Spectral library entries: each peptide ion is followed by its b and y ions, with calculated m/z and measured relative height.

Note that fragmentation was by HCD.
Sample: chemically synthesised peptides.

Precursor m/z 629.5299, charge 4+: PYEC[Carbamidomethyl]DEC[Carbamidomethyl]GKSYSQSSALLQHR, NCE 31
-----
[175.119, 25] "y1";
[220.622, 2] "y3++";
[261.123, 24] "b2";
[277.164, 12] "y4++";
[312.178, 26] "y2";
[333.706, 17] "y5++";
[369.224, 9] "y6++";
[390.166, 16] "b3";
[412.741, 11] "y7++";
[440.236, 64] "y3";
[456.257, 6] "y8++";
[520.286, 3] "y9++";
[521.274, 2] "y14+++";
[550.197, 10] "b4";
[553.320, 100] "y4";
[563.802, 5] "y10++";
[613.726, 4] "b10++";
[617.632, 2] "y16+++";
[645.333, 3] "y11++";
[665.224, 18] "b5";
[666.405, 69] "y5";
[688.849, 8] "y12++";
[695.258, 9] "b11++";
[709.318, 4] "y18+++";
[737.442, 47] "y6";
[738.774, 13] "b12++";
[752.332, 11] "y19+++";
[781.408, 8] "y14++";
[794.266, 17] "b6";
[802.803, 8] "b13++";
[806.686, 6] "y20+++";
[824.474, 32] "y7";
[846.319, 3] "b14++";
[861.423, 8] "y15++";
[889.835, 2] "b15++";
[911.506, 31] "y8";
[925.354, 3] "b16++";
[954.297, 7] "b7";
[983.458, 7] "y17++";
[1011.318, 5] "b8";
[1039.564, 3] "y9";
[1063.473, 10] "y18++";
[1126.596, 5] "y10";
[1127.994, 2] "y19++";
[1139.413, 4] "b9";
[1226.445, 2] "b10";
[1376.692, 2] "y12";
[1389.509, 2] "b11"
-----

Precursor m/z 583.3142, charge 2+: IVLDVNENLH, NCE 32
-----
[156.077, 31] "y1";
[213.160, 86] "b2";
[269.161, 12] "y2";
[383.204, 17] "y3";
[512.246, 12] "y4";
[626.289, 29] "y5";
[725.358, 40] "y6";
[840.385, 47] "y7";
[953.469, 100] "y8";
[1052.537, 13] "y9"
-----

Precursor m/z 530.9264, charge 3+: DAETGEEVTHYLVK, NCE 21
-----
[147.113, 3] "y1";
[187.071, 41] "b2";
[316.114, 15] "b3";
[417.162, 6] "b4";
[430.255, 1] "y7++";
[494.777, 5] "y8++";
[559.298, 3] "y9++";
[587.809, 40] "y10++";
[638.333, 91] "y11++";
[659.388, 1] "y5";
[702.854, 100] "y12++";
[738.372, 2] "y13++";
[760.435, 2] "y6"
-----